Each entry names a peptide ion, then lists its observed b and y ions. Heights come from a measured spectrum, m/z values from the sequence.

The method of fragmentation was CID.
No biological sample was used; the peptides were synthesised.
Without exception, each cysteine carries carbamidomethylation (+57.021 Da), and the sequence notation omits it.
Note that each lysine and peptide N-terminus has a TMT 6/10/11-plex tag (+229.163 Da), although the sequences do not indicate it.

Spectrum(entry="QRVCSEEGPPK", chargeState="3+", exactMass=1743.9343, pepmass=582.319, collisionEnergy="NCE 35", peaks=[(237.168,4,"y2++"),(257.669,1,"b2++"),(285.694,10,"y3++"),(307.203,2,"b3++"),(358.229,1,"b1+"),(376.276,12,"y1+"),(387.218,6,"b4++"),(430.734,1,"b5++"),(443.248,5,"y6++"),(473.328,26,"y2+"),(495.255,24,"b6++"),(514.330,6,"b2+"),(559.777,100,"b7++"),(566.779,52,"y8++"),(570.381,34,"y3+"),(588.287,2,"b8++"),(613.398,2,"b3+"),(616.313,4,"y9++"),(627.403,20,"y4+"),(636.814,10,"b9++"),(685.340,9,"b10++"),(694.364,9,"y10++"),(756.445,15,"y5+"),(773.429,5,"b4+"),(972.520,2,"y7+"),(989.504,2,"b6+"),(1118.546,2,"b7+")])

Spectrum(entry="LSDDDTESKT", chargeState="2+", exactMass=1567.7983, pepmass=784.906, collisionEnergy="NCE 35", peaks=[(343.254,16,"b1+"),(430.286,12,"b2+"),(477.323,7,"y2+"),(545.313,75,"b3+"),(564.355,36,"y3+"),(570.267,1,"y8++"),(613.783,2,"y9++"),(660.340,66,"b4+"),(693.398,7,"y4+"),(725.377,82,"b9++"),(775.367,100,"b5+"),(794.446,55,"y5+"),(876.415,4,"b6+"),(909.473,54,"y6+"),(1005.457,24,"b7+"),(1024.500,62,"y7+"),(1092.489,7,"b8+"),(1139.526,10,"y8+"),(1226.559,29,"y9+")])

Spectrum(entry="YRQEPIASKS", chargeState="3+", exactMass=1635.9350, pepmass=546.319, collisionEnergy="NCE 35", peaks=[(275.171,8,"b2++"),(275.674,1,"y3++"),(339.200,14,"b3++"),(393.234,4,"b1+"),(403.722,100,"b4++"),(416.260,5,"y6++"),(452.248,12,"b5++"),(463.308,17,"y2+"),(480.782,2,"y7++"),(508.790,18,"b6++"),(549.335,2,"b2+"),(550.340,7,"y3+"),(587.825,4,"b8++"),(621.377,36,"y4+"),(622.862,10,"y9++"),(677.393,2,"b3+"),(734.461,6,"y5+"),(806.436,4,"b4+"),(831.514,49,"y6+"),(960.556,2,"y7+"),(1016.573,2,"b6+"),(1087.610,1,"b7+"),(1088.615,2,"y8+")])

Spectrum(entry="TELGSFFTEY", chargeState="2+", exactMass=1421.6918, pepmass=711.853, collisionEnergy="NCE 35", peaks=[(311.124,19,"y2+"),(331.218,6,"b1+"),(412.171,31,"y3+"),(460.260,31,"b2+"),(559.240,50,"y4+"),(573.345,38,"b3+"),(630.366,81,"b4+"),(717.398,19,"b5+"),(850.362,19,"y7+"),(864.466,100,"b6+"),(963.446,12,"y8+"),(1011.535,94,"b7+"),(1112.583,50,"b8+"),(1241.625,25,"b9+")])

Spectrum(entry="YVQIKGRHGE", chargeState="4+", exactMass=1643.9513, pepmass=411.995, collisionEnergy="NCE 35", peaks=[(148.060,4,"y1+"),(205.082,7,"y2+"),(278.135,6,"y5++"),(304.845,5,"y6+++"),(342.141,10,"y3+"),(385.226,8,"y8+++"),(393.234,29,"b1+"),(435.280,24,"b7+++"),(456.764,81,"y6++"),(480.966,65,"b8+++"),(492.302,44,"b2+"),(498.242,4,"y4+"),(499.973,52,"b9+++"),(513.306,100,"y7++"),(545.855,9,"b5++"),(555.263,30,"y5+"),(574.366,2,"b6++"),(577.336,22,"y8++"),(620.361,41,"b3+"),(652.416,4,"b7++"),(733.445,1,"b4+")])

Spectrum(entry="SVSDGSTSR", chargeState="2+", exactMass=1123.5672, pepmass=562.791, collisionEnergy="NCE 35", peaks=[(175.119,12,"y1+"),(254.130,1,"y5++"),(262.151,3,"y2+"),(311.643,2,"y6++"),(317.202,7,"b1+"),(355.159,1,"y7++"),(363.199,4,"y3+"),(404.693,2,"y8++"),(416.271,8,"b2+"),(450.231,3,"y4+"),(503.303,12,"b3+"),(507.252,100,"y5+"),(618.330,91,"b4+"),(622.279,3,"y6+"),(675.351,5,"b5+"),(709.311,7,"y7+"),(762.383,7,"b6+"),(808.380,8,"y8+"),(863.431,7,"b7+"),(950.463,15,"b8+")])

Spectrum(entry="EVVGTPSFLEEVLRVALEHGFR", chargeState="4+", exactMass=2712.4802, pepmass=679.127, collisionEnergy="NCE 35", peaks=[(258.638,2,"y4++"),(323.159,1,"y5++"),(359.213,4,"b1+"),(362.205,1,"y9+++"),(379.209,6,"y3+"),(415.219,2,"y7++"),(432.923,2,"y11+++"),(458.281,18,"b2+"),(464.754,1,"y8++"),(475.937,3,"y12+++"),(516.268,10,"y4+"),(518.951,3,"y13+++"),(542.804,9,"y9++"),(556.646,3,"y14+++"),(557.350,26,"b3+"),(599.346,11,"y10++"),(605.669,11,"y15+++"),(614.371,23,"b4+"),(634.679,5,"y16+++"),(645.310,14,"y5+"),(648.880,16,"y11++"),(667.030,100,"y17+++"),(700.713,5,"y18+++"),(713.402,28,"y12++"),(715.419,48,"b5+"),(752.743,1,"y20+++"),(758.394,12,"y6+"),(777.923,53,"y13++"),(779.100,15,"b19+++"),(798.107,4,"b20+++"),(812.472,1,"b6+"),(829.432,8,"y7+"),(834.465,36,"y14++"),(847.130,26,"b21+++"),(893.501,5,"b14++"),(899.504,10,"b7+"),(907.999,21,"y15++"),(928.500,3,"y8+"),(943.035,8,"b15++"),(951.515,14,"y16++"),(978.554,9,"b16++"),(1000.042,20,"y17++"),(1035.096,4,"b17++"),(1046.572,7,"b8+"),(1079.076,2,"y19++"),(1099.617,5,"b18++"),(1159.656,1,"b9+")])

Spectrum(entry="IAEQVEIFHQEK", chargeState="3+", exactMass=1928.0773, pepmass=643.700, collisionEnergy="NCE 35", peaks=[(317.192,3,"y3++"),(343.254,9,"b1+"),(376.276,44,"y1+"),(385.722,89,"y4++"),(414.291,9,"b2+"),(459.256,35,"y5++"),(505.318,79,"y2+"),(515.798,43,"y6++"),(543.334,14,"b3+"),(629.853,16,"y8++"),(633.377,100,"y3+"),(648.861,11,"b9++"),(671.393,30,"b4+"),(712.890,72,"b10++"),(770.461,82,"b5+"),(777.412,47,"b11++"),(793.922,17,"y11++"),(899.504,67,"b6+"),(917.504,23,"y5+"),(1012.588,38,"b7+"),(1030.588,4,"y6+"),(1159.656,40,"b8+")])

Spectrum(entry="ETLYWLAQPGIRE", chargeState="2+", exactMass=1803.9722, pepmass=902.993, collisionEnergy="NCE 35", peaks=[(304.162,4,"y2+"),(359.213,28,"b1+"),(417.246,4,"y3+"),(442.253,26,"y8++"),(460.260,30,"b2+"),(474.267,15,"y4+"),(535.293,2,"y9++"),(571.320,72,"y5+"),(573.345,39,"b3+"),(616.825,7,"y10++"),(673.367,13,"y11++"),(699.378,52,"y6+"),(723.891,7,"y12++"),(736.408,83,"b4+"),(770.416,100,"y7+"),(829.467,37,"b12++"),(883.500,37,"y8+"),(922.487,37,"b5+"),(1035.571,57,"b6+"),(1069.579,48,"y9+"),(1106.608,50,"b7+"),(1232.642,50,"y10+"),(1234.667,54,"b8+"),(1345.726,24,"y11+"),(1388.741,4,"b10+"),(1446.774,28,"y12+"),(1501.825,4,"b11+")])

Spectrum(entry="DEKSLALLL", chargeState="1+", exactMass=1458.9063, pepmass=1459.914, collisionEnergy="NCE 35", peaks=[(831.498,11,"b3+"),(918.530,10,"b4+"),(986.681,8,"y7+"),(1031.614,27,"b5+"),(1102.651,63,"b6+"),(1115.724,28,"y8+"),(1215.735,97,"b7+"),(1328.819,100,"b8+")])